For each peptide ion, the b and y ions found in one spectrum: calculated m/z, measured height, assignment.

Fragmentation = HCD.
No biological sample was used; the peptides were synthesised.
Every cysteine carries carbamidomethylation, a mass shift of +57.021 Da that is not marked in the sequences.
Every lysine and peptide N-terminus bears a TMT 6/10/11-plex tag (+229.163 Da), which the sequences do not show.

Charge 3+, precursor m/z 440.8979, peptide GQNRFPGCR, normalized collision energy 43
175.119 480 y1
245.116 130 y4 2+
287.192 380 b1
335.150 50 y2
343.201 460 b4 2+
392.171 220 y3
396.700 30 y6 2+
415.250 320 b2
416.735 110 b5 2+
465.261 40 b6 2+
489.224 999 y4
493.772 180 b7 2+
529.293 240 b3
636.292 290 y5

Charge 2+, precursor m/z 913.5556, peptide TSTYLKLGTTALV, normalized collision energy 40
231.170 420 y2
331.218 719 b1
418.250 579 b2
519.298 739 b3
576.855 979 b6 2+
633.397 500 b7 2+
661.908 500 b8 2+
682.361 999 b4
712.432 799 b9 2+
762.956 889 b10 2+
795.445 909 b5
798.474 400 b11 2+
855.016 80 b12 2+
1031.666 130 y8
1144.750 100 y9
1152.703 130 b6

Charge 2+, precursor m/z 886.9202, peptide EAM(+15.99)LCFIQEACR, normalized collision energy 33
175.119 500 y1
335.150 80 y2
359.213 999 b1
406.187 599 y3
430.250 569 b2
535.229 190 y4
577.285 180 b3
663.288 250 y5
690.369 130 b4
776.372 190 y6
850.400 180 b5
923.440 260 y7
997.468 160 b6
1083.471 280 y8
1110.552 110 b7
1196.555 240 y9
1238.611 50 b8
1367.654 60 b9

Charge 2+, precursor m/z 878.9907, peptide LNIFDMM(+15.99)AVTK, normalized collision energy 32
343.254 466 b1
376.276 599 y1
457.297 533 b2
477.323 599 y2
570.381 466 b3
576.392 200 y3
647.429 266 y4
717.450 266 b4
794.464 67 y5
832.477 999 b5
925.505 266 y6
963.517 200 b6
1040.532 133 y7
1181.590 67 b8
1187.600 133 y8
1280.658 67 b9
1414.727 67 y10

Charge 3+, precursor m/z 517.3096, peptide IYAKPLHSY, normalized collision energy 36
182.081 90 y1
269.113 80 y2
343.254 60 b1
406.172 50 y3
467.810 889 b4 2+
506.318 70 b2
516.336 100 b5 2+
572.878 999 b6 2+
577.355 50 b3
616.309 10 y5
641.408 50 b7 2+
934.613 10 b4